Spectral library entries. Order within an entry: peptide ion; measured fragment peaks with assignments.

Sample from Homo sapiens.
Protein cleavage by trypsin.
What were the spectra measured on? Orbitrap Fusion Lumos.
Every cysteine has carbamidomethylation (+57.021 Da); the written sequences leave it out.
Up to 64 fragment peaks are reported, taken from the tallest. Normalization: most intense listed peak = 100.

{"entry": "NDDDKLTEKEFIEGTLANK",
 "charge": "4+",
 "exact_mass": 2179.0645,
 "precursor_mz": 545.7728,
 "peaks": [[159.091, 23], [175.119, 10], [178.217, 29], [184.071, 10], [185.129, 10], [185.164, 11], [187.086, 10], [187.144, 21], [202.082, 10, "a2"], [215.138, 18], [226.118, 18], [230.077, 18, "b2"], [233.165, 14], [234.123, 26], [235.143, 13], [244.129, 19, "y2-NH3"], [261.156, 57, "y2"], [262.119, 12], [263.139, 19], [272.175, 24], [284.197, 40], [293.170, 12, "y6-H2O++"], [300.170, 25], [307.143, 12], [332.193, 84, "y3"], [334.176, 34], [337.188, 10], [362.209, 15], [375.202, 11], [419.264, 19], [433.243, 20], [445.277, 62, "y4"], [447.261, 29], [463.235, 19], [488.234, 9, "int TEKE"], [512.163, 11], [576.320, 9], [585.337, 24, "y6-H2O"], [603.346, 100, "y6"], [617.323, 12], [635.311, 17], [647.340, 9], [659.796, 13, "b11-NH3++"], [664.312, 12], [668.306, 16, "b11++"], [677.360, 18], [689.343, 11, "y18+++"], [701.312, 9, "b6"], [711.335, 9], [714.377, 40, "y7-H2O"], [718.372, 55], [732.387, 67, "y7"], [748.389, 16], [774.388, 9], [791.408, 72], [814.418, 15], [822.396, 9], [831.455, 41], [845.467, 11, "y8"], [876.482, 13], [931.402, 10, "b8"], [977.502, 24], [988.497, 11], [992.527, 10]]}
Certainty: confident